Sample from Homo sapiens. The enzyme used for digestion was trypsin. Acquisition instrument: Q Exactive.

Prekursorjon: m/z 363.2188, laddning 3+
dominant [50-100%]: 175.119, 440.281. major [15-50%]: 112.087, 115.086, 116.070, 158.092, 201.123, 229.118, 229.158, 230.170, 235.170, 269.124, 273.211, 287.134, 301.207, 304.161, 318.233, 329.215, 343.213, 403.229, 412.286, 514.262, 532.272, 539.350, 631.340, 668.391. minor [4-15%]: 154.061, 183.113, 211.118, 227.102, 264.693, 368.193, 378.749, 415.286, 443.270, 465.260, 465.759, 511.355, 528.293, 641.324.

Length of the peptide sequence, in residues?
Its length is 7 residues.

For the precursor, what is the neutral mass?
Multiplying (m/z − 1.00728) by 3 gives a neutral mass of 1086.635 Da.

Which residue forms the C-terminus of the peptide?
R, arginine.

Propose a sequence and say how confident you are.
(tmt)-ARVEVER
Confidence: very high

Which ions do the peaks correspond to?
175.119 y1
304.161 y2
403.229 y3
532.272 y4
631.340 y5
211.118 y5(3+)
301.207 b1
229.158 b2(2+)
343.213 b4(2+)
158.092 y1-17
287.134 y2-17
514.262 y4-18
440.281 b2-17
539.350 b3-17
668.391 b4-17
273.211 a1
201.123 VE-28 internal
229.118 VE internal
112.087 Imm-R-17
230.170 cleaved tag